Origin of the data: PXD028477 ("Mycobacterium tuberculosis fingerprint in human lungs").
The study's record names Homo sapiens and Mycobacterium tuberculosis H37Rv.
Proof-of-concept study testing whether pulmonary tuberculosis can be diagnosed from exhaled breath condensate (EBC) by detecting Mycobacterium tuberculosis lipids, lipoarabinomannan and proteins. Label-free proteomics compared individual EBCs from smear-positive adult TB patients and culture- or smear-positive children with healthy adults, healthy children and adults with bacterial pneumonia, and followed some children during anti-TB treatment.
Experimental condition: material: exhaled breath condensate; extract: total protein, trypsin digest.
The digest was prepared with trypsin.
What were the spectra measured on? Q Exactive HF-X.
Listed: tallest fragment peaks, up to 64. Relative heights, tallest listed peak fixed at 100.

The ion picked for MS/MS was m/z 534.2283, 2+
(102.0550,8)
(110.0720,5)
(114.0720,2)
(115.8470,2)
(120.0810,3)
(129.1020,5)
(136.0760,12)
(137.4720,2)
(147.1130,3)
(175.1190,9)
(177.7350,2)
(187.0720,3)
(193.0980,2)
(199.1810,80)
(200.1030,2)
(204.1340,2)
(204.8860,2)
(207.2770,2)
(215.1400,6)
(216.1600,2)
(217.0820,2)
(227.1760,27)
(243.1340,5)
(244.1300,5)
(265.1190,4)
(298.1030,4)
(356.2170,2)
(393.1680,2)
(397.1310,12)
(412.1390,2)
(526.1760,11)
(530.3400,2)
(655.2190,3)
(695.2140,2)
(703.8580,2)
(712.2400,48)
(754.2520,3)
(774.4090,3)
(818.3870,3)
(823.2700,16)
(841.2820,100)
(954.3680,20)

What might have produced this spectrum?
LLEGEEC(+119.00)R, 0.90

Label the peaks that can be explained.
102.0550 imm E, 175.1190 y1, 187.0720 int EG, 199.1810 a2, 215.1400 int LE-CO, 227.1760 b2, 243.1340 int LE, 356.2170 b3, 397.1310 y2, 412.1390 y6-H2O 2+, 526.1760 y3, 655.2190 y4, 695.2140 y5-NH3, 712.2400 y5, 823.2700 y6-H2O, 841.2820 y6, 954.3680 y7

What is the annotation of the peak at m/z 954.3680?
m/z 954.3680 corresponds to y7, i.e. the last 7 residues (LEGEECR), charge 1+.

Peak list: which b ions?
b2 and b3.